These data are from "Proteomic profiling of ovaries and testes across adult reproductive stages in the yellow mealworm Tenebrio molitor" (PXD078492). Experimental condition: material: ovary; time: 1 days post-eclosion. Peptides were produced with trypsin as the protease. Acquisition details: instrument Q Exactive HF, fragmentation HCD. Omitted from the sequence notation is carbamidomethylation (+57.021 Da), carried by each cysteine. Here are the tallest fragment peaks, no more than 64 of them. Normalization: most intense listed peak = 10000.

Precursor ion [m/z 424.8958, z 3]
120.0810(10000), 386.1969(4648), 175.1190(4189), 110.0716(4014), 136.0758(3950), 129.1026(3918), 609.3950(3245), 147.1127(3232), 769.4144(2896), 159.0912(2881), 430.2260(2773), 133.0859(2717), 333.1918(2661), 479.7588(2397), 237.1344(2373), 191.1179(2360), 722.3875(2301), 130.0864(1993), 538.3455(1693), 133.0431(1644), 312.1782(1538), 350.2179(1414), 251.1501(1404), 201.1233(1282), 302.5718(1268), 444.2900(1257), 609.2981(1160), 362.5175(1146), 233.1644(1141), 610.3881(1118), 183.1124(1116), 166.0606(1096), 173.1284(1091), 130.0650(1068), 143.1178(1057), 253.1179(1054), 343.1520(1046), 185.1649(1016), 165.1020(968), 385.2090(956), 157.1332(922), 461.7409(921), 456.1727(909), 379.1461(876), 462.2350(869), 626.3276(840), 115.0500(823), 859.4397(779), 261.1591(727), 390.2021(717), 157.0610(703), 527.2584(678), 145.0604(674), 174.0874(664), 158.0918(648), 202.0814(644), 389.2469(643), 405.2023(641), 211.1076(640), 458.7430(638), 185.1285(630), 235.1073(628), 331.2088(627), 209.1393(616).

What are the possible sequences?
NSIVHLFEWK
ID confidence: confident

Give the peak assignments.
{"147.1127": "y_1", "333.1918": "y_2", "462.2350": "y_3", "609.2981": "y_4", "722.3875": "y_5", "859.4397": "y_6", "430.2260": "y_6(2+)", "479.7588": "y_7(2+)", "202.0814": "b_2", "129.1026": "y_1-H2O", "130.0864": "y_1-NH3", "461.7409": "b_8-H2O(2+)", "174.0874": "a_2", "350.2179": "internal IVH", "390.2021": "internal LFE", "527.2584": "internal HLFE", "110.0716": "imm(H)", "120.0810": "imm(F)", "159.0912": "imm(W)"}

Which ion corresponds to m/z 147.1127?
Ion y_1 is the peak at m/z 147.1127: the last residue (K), charge 1+.

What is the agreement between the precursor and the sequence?
Taking 424.8960 as the calculated m/z, the error equals -0.5 ppm.

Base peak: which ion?
m/z 120.0810 = imm(F); the immonium ion of phenylalanine.

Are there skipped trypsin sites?
The peptide contains none.